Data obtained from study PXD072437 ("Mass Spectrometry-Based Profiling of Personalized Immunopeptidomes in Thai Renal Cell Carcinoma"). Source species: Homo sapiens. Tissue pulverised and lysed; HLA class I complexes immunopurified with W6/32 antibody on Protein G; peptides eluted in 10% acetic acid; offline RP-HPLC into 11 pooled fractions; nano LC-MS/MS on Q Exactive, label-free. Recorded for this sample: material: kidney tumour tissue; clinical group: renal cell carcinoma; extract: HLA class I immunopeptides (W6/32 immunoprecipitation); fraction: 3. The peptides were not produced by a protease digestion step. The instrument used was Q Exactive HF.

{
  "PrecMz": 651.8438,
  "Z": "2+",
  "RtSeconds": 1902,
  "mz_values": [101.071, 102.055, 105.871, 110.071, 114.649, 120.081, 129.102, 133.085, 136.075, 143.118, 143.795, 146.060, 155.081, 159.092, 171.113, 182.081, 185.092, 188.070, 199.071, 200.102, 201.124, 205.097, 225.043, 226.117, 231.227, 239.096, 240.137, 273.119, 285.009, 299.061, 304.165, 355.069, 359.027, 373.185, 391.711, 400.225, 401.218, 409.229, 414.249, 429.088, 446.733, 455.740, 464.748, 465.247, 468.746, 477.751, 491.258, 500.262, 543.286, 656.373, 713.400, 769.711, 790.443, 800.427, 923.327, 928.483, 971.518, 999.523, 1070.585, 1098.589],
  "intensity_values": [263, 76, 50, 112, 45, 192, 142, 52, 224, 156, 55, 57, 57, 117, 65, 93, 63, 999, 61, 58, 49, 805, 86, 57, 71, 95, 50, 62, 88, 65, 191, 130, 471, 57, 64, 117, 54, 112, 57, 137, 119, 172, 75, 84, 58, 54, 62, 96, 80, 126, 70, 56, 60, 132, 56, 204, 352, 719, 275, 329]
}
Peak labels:
205.097	y1
999.523	b10
971.518	a10
1098.589	b11
1070.585	a11
101.071	immonium Q
928.483	b9
304.165	y2
455.740	b9-H2O^2
800.427	b8
656.373	b6
159.092	immonium W
500.262	b10^2
465.247	b9^2 isotope
543.286	b5
102.055	immonium E
464.748	b9^2
713.400	b7
391.711	b8-H2O^2
491.258	b10-H2O^2
273.119	internal-GSQ
414.249	b4
240.137	b3-H2O
Plausible peptides:
* GTVREIGSQAVW, secure
Modified residues: none
Calculated monoisotopic mass: 1301.6728 Da
Intensity explained: 50%
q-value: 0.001
Protein's organism: Homo sapiens
Neutral mass: 1301.673 Da
Stretches of unproven order: G1-R4